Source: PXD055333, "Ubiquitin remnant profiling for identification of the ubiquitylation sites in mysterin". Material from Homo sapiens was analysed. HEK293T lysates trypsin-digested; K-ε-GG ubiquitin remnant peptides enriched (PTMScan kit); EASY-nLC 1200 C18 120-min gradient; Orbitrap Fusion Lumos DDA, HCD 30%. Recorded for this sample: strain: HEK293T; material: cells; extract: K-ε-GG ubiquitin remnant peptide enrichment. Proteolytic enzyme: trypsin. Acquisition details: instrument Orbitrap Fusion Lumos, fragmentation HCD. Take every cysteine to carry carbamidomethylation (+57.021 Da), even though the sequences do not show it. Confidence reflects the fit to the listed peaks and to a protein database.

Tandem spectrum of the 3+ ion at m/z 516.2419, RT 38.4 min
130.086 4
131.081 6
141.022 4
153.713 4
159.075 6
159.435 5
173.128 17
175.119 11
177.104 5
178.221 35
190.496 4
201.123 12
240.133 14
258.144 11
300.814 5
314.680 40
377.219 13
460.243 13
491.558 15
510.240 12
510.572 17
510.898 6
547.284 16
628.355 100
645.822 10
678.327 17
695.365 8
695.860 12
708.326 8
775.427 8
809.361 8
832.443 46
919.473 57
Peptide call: QEK(gg)THMMSAVDR
P(correct): 0.90
Elemental formula: C61H103N21O22S2
Theoretical neutral mass: 1545.7028 Da
Explained intensity: 17%
Bonds covered: 5 of 11
Source protein: Receptor-type tyrosine-protein phosphatase U (PTPRU, Q92729)
Observed mass: 1545.704 Da
Order taken from the database: Q1-H5, A9-D11
Explained peaks:
mz,ion
175.119,y1
460.243,y4
510.240,prec-H2O+++
510.572,prec-NH3+++
547.284,y5
678.327,y6
809.361,y7